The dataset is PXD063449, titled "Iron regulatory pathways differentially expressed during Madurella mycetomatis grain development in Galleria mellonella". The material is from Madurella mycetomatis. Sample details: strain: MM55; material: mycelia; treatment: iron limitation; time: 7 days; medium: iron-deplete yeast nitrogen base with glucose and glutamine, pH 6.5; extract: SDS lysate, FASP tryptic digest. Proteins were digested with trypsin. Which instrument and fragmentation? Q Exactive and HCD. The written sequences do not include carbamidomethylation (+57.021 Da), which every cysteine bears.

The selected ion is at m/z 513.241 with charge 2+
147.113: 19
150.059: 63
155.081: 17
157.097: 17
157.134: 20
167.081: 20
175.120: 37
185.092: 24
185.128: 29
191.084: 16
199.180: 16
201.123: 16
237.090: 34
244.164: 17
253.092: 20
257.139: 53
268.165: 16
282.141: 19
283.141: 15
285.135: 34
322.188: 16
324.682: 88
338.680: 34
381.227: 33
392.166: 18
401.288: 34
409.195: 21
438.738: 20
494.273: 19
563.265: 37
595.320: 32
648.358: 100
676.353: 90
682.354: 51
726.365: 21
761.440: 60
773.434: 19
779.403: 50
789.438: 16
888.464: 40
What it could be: {"MDPSTFATR": "good"}
Modified residues: none | Molecular formula: C43H68N12O15S | Theoretical neutral mass: 1024.4648 Da | Matched intensity: 15% | Cleavages seen: 5 of 8 | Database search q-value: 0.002 | Protein match: ABC transporter ATP-binding protein ARB1 (MMYC01_206137, A0A175W1Z3)
Fragment matches:
* 175.120 = y1
* 494.273 = y4
* 595.320 = y5
* 682.354 = y6
* 779.403 = y7